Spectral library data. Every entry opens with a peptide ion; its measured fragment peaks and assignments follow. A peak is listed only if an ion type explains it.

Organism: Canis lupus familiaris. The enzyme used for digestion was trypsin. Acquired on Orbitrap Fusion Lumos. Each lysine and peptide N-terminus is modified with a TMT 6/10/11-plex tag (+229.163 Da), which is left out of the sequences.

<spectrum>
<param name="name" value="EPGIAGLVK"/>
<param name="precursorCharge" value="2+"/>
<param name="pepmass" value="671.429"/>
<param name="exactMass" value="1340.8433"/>
<mz>983.645 966.587 886.594 867.515 754.427 716.487 645.450 626.373 598.377 588.429 513.287 509.308 492.330 475.344 376.276 359.213 331.218 268.164 230.170 155.081</mz>
<abundance>999 121 152 126 81 298 394 156 166 86 165 114 70 209 537 998 484 78 871 77</abundance>
<assignment>"y8+" "b8+" "y7+" "b7+" "b6+" "y5+" "y4+" "b4+" "a4+" "y3+" "b3+" "int. PGIAGL" "y8++" "y2+" "y1+" "b1+" "a1+" "int. PGI" "whole tag" "int. PG"</assignment>
</spectrum>
Confidence: confident, 99%

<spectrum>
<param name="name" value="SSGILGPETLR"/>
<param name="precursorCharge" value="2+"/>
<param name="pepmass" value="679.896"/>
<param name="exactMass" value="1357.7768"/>
<mz>1184.662 1071.588 1053.580 1042.589 970.541 955.558 942.542 898.533 785.449 768.423 744.445 687.424 672.370 670.889 659.430 655.341 615.347 598.321 574.340 546.345 461.256 404.234 389.250 376.238 372.223 328.150 317.201 310.140 289.207 288.203 284.124 271.176 230.170 227.102 199.108 175.118 158.092 155.081 112.087</mz>
<abundance>152 207 127 369 453 204 95 87 296 93 878 919 422 547 129 288 95 75 919 459 402 174 324 62 95 111 189 144 189 75 206 118 999 125 63 866 157 70 41</abundance>
<assignment>"b10+" "b9+" "b9-H2O+" "y10+" "b8+" "y9+" "a8+" "y8+" "y7+" "y7-NH3+" "b6+" "b5+" "y6+" "precursor-H2O++" "a5+" "y6-NH3+" "y5+" "y5-NH3+" "b4+" "a4+" "b3+" "b2+" "y3+" "a2+" "y3-NH3+" "int. PET" "b1+" "int. PET-H2O" "a1+" "y2+" "int. GPE" "y2-NH3+" "whole tag" "int. PE" "int. PE-CO" "y1+" "y1-NH3+" "int. GP" "immonium R-NH3"</assignment>
</spectrum>
Confidence: confident, 99%

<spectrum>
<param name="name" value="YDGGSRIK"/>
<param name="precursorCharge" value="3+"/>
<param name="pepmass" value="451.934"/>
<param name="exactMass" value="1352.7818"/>
<mz>944.532 846.537 715.471 709.336 691.324 681.341 628.438 622.302 508.260 481.285 445.932 415.257 393.234 376.276 366.750 365.240 230.170 136.075 112.087</mz>
<abundance>79 568 58 280 87 102 67 348 811 184 100 73 70 239 58 57 999 153 59</abundance>
<assignment>"y7-NH3+" "y6+" "y4-NH3+" "b5+" "b5-H2O+" "a5+" "y3-NH3+" "b4+" "b2+" "y7++" "precursor-H2O+++" "y6-NH3++" "b1+" "y1+" "y4++" "a1+" "whole tag" "immonium Y" "immonium R-NH3"</assignment>
</spectrum>
Confidence: probable, 90%

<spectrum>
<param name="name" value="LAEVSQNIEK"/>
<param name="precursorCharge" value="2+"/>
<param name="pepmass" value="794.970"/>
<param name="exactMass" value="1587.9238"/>
<mz>1246.692 1213.668 1175.650 1084.622 1046.613 971.537 947.539 857.494 839.478 786.457 785.966 732.447 729.434 642.405 618.405 614.410 543.336 515.344 505.319 414.293 386.298 376.276 343.254 330.142 315.259 230.170</mz>
<abundance>295 98 117 138 108 215 267 103 81 122 52 111 76 294 129 79 595 68 238 200 59 413 347 50 237 999</abundance>
<assignment>"y9+" "b9+" "y8+" "b8+" "y7+" "b7+" "y6+" "b6+" "b6-H2O+" "precursor-NH3++" "precursor-H2O++" "y4+" "b5+" "b4+" "y3+" "a4+" "b3+" "a3+" "y2+" "b2+" "a2+" "y1+" "b1+" "int. SQN" "a1+" "whole tag"</assignment>
</spectrum>
Confidence: confident, 99%